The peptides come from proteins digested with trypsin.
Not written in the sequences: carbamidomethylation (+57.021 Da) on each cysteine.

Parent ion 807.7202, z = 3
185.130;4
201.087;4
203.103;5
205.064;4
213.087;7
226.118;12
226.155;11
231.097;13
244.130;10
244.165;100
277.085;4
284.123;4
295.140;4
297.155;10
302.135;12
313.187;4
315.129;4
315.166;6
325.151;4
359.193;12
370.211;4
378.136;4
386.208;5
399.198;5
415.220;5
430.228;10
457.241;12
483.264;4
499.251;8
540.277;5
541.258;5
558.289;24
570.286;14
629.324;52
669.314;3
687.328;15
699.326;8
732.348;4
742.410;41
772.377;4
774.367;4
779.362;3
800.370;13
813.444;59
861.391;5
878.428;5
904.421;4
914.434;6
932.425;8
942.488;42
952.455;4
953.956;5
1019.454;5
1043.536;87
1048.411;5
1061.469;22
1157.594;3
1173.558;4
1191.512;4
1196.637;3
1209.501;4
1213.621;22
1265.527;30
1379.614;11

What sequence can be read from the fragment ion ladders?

Precursor record: m/z 807.7202 | charge 3+ | neutral mass 2420.139 Da.

Start at 19.018 (water plus a proton) and follow the y series from the C-terminus:
y2 244.165: +225.147 = possibly K + P (order not shown)
y3 359.193: +115.028 = D
y4 430.228: +71.035 = A
y6 629.324: +199.096 = possibly A + Q (order not shown)
y7 742.410: +113.086 = L/I
y8 813.444: +71.034 = A
y9 942.488: +129.044 = E
y10 1043.536: +101.048 = T
From the end of the y ladder to the whole peptide (MH+): 1377.61 = a gap, not read here

b ladder as read from the N-terminus, with a proton (1.007) as the base:
b2 244.130: +243.123 = possibly D + K, or R + S (order not shown)
b3 315.166: +71.036 = A
b4 386.208: +71.042 = A
b5 457.241: +71.033 = A
b6 558.289: +101.048 = T
b7 687.328: +129.039 = E
b8 774.367: +87.039 = S
b9 861.391: +87.024 = S
b10 932.425: +71.034 = A
b11 1061.469: +129.044 = E
b13 1265.527: +204.058 = possibly G + M(+15.99) (order not shown)

Joining the ladders at b 1265.527 and y 1043.536: 113.09 = L/I

Combined: {243.123}AAATESSAE{204.058}LTEAL{199.096}AD{225.147}. These steps give only the mass of each gap. L is written for L/I.

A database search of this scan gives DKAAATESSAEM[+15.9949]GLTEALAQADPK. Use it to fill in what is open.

243.123 Da is DK, whose residues add up to 243.122.
204.058 Da is M[+15.9949]G, whose residues add up to 204.057.
199.096 Da is AQ, whose residues add up to 199.096.
225.147 Da is PK, whose residues add up to 225.148.
The peptide's calculated mass is 2420.138 Da.

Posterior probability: 99%
Ion assignments:
244.165: y2
359.193: y3
430.228: y4
629.324: y6
742.410: y7
813.444: y8
942.488: y9
1043.536: y10
1213.621: y12
244.130: b2
315.166: b3
386.208: b4
457.241: b5
558.289: b6
687.328: b7
774.367: b8
861.391: b9
932.425: b10
1061.469: b11
1265.527: b13
226.155: y2-H2O
772.377: y15-NH3++
226.118: b2-H2O
297.155: b3-H2O
540.277: b6-H2O
541.258: b6-NH3
669.314: b7-H2O
914.434: b10-H2O
185.130: int. AL
201.087: int. AE
203.103: int. TE-CO
205.064: int. M[+15.9949]G
213.087: int. DP
231.097: int. TE
277.085: int. EM[+15.9949]
284.123: int. ADP
302.135: int. ATE
313.187: int. LAQ
315.129: int. QAD
415.220: int. LTEA